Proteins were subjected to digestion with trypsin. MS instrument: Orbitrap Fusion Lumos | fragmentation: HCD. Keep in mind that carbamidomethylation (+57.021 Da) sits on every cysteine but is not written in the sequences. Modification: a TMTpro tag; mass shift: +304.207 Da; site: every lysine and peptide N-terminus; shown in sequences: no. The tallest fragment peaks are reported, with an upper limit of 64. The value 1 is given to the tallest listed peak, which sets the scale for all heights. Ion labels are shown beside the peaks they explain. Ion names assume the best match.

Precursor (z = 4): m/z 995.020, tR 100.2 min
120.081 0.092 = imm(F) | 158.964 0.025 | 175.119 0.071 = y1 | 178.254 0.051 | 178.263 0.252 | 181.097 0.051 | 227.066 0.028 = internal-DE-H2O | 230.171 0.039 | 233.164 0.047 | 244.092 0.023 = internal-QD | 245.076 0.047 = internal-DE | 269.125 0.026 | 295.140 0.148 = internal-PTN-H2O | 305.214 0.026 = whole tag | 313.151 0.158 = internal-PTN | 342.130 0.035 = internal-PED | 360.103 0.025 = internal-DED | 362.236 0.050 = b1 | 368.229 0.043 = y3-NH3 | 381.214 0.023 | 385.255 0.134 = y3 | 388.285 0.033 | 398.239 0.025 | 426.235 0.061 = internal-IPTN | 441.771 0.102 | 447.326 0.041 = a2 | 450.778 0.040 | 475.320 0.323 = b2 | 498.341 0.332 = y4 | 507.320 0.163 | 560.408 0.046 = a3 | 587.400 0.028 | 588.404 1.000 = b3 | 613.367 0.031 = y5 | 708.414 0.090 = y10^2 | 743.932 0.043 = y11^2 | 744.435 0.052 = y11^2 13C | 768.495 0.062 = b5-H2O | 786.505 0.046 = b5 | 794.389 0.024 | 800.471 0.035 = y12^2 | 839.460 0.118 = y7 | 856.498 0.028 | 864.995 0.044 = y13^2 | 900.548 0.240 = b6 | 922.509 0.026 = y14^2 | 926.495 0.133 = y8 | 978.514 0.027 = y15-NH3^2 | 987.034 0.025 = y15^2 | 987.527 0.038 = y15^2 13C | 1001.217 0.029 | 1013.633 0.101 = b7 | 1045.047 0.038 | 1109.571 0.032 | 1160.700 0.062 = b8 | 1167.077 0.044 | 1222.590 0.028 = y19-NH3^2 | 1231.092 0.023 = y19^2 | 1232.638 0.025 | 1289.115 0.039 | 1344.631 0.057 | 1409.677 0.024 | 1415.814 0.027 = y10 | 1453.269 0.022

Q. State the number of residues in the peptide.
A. 30 residues.

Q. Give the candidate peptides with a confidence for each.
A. GIIPTNLFLQDEDEDEDELAGKSPEDLPLR
Reliability: high, 99%

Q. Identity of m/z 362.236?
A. m/z 362.236: b1, the first residue (G), charge 1+.

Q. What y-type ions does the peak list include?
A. y1, y3, y4, y5, y7, y8, y10, y11, y12, y13, y14, y15 and y19.

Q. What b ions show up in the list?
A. b1, b2, b3, b5, b6, b7 and b8.